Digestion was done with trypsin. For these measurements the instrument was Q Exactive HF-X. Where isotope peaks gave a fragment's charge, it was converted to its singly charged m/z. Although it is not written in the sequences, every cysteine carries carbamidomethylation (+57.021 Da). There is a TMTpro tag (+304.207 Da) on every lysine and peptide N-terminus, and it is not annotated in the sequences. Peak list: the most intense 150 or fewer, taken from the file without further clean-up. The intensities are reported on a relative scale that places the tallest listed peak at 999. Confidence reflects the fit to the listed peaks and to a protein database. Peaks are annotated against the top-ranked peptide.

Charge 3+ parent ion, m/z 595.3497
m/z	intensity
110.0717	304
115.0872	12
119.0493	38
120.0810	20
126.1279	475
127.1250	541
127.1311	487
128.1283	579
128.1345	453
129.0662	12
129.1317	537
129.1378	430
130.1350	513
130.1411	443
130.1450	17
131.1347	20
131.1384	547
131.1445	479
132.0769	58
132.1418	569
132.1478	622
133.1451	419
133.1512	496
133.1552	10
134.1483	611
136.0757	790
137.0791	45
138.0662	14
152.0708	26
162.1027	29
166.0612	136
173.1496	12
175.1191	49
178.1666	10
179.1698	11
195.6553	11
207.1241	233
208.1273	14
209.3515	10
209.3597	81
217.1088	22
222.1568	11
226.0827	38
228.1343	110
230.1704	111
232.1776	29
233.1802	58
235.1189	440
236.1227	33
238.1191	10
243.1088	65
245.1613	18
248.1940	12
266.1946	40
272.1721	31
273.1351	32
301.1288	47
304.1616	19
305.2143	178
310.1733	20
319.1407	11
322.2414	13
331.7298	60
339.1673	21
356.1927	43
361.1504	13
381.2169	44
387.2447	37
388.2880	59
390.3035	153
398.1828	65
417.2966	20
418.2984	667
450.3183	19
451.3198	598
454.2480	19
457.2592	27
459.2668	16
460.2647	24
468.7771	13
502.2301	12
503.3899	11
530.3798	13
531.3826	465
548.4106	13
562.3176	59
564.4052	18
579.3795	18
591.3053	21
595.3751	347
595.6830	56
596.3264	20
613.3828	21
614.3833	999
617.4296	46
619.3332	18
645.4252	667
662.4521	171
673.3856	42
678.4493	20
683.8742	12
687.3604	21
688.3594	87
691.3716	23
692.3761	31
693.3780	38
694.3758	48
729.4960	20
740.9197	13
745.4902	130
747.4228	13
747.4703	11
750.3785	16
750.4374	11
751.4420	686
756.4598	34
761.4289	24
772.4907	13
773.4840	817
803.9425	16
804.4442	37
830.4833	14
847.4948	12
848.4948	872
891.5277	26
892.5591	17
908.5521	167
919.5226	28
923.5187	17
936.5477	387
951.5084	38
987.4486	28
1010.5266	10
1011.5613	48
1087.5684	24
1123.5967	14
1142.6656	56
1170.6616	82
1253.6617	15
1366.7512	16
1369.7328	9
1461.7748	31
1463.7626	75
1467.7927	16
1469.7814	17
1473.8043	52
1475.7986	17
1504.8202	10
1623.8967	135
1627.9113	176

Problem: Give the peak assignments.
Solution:
451.32	y_1
614.38	y_2
751.44	y_3
848.49	y_4
1011.56	y_5
1253.66	y_7
1366.75	y_8
683.87	y_8^2
418.30	b_1
531.38	b_2
645.43	b_3
773.48	b_4
936.55	b_5
1170.66	b_7
830.48	y_4-H2O
756.46	b_4-NH3
919.52	b_5-NH3
390.30	a_1
503.39	a_2
617.43	a_3
745.49	a_4
908.55	a_5
1142.67	a_7
207.12	int. PH-CO
228.13	int. LN
235.12	int. PH
243.11	int. NQ
273.14	int. HY-CO
301.13	int. HY
356.19	int. LNQ
398.18	int. YPH
110.07	Imm-H
136.08	Imm-Y
305.21	intact tag
126.13	reporter
127.13	reporter
127.13	reporter
128.13	reporter
128.13	reporter
129.13	reporter
129.14	reporter
130.14	reporter
130.14	reporter
130.15	reporter
131.13	reporter
131.14	reporter
131.14	reporter
132.14	reporter
132.15	reporter
133.15	reporter
133.15	reporter
133.16	reporter
134.15	reporter
137.08	Imm-Y+i
208.13	int. PH-CO+i
236.12	int. PH+i

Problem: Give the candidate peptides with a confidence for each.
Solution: ILNQYPHYK (confidence 99%)

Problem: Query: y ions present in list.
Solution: y1, y2, y3, y4, y5, y7 and y8.

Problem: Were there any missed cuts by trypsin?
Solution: None were missed.

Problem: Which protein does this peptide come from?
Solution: Epoxide hydrolase (EPHX1, A0A9F2RAI0), residues 128 to 136.